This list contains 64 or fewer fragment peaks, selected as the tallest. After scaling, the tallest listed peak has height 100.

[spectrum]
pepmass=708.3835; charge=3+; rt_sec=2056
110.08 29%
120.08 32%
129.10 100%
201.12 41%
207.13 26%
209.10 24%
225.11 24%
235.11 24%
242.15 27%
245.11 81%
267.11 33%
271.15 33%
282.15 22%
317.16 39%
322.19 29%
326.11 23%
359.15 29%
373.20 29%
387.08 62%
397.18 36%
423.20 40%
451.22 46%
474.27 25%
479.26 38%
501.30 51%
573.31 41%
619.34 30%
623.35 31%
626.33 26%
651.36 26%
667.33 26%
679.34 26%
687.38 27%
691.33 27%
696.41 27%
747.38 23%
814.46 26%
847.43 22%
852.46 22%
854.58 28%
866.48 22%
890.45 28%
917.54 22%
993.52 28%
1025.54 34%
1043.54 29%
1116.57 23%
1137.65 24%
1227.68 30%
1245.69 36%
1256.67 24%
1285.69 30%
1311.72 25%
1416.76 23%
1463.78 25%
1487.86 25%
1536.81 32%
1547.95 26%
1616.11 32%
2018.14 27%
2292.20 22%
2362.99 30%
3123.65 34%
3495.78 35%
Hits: {"EKLLRTLFEDAGYLKTPE": "85%"}
Matched intensity: 19% | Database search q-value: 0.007 | Observed mass: 2122.129 Da | Residues whose order the peaks leave open: E1-F8, A11-G12, K15-T16, P17-E18
Annotation: {"immonium F": 120.08, "y2": 245.11, "y4": 474.27, "b8²⁺": 501.30, "b10²⁺": 623.35, "b12²⁺": 687.38, "y9": 993.52, "b10-H2O": 1227.68, "b10": 1245.69, "b13": 1536.81}

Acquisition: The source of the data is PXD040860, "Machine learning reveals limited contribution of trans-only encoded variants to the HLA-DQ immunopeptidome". The sample was taken from Homo sapiens. Sample conditions: run type: fraction series; strain: IHW09043; material: HLA-homozygous B lymphoblastoid cells; medium: RPMI with 15% fetal bovine serum and sodium pyruvate; extract: HLA-DQ-bound peptides (SPVL3 antibody affinity eluate); fraction: RP-HPLC fraction 25. Protease treatment was omitted before the peptides were measured. The experiment used TripleTOF 5600 as its mass spectrometer.